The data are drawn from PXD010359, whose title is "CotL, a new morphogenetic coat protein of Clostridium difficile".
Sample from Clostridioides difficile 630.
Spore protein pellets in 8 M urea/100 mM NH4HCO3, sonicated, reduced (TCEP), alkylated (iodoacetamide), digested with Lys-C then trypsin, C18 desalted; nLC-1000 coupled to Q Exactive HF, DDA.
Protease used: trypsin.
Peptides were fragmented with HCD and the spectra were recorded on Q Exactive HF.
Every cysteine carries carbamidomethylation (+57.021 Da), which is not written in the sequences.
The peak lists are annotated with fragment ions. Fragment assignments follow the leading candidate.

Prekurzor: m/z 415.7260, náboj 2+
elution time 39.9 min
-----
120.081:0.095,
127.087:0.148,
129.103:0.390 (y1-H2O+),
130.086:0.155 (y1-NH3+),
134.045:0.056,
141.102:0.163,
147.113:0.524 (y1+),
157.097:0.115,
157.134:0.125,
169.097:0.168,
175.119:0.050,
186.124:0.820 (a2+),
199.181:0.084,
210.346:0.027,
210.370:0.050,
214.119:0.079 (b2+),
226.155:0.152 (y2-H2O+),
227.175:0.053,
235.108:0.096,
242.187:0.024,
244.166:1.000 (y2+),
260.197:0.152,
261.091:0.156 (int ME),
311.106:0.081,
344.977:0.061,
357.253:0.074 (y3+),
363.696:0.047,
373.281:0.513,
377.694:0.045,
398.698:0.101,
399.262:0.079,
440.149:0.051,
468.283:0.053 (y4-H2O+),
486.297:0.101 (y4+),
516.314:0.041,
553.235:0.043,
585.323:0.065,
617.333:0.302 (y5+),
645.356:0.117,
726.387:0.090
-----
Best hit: NVMEIPK, probability 0.99
Formula: C36H63N9O11S
Mass error: +0.8 ppm
Share of listed intensity explained: 58%
Backbone bonds with an ion: 5 of 6
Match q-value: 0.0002
Measured neutral mass: 829.437 Da
Residues the ladder does not order: N1-V2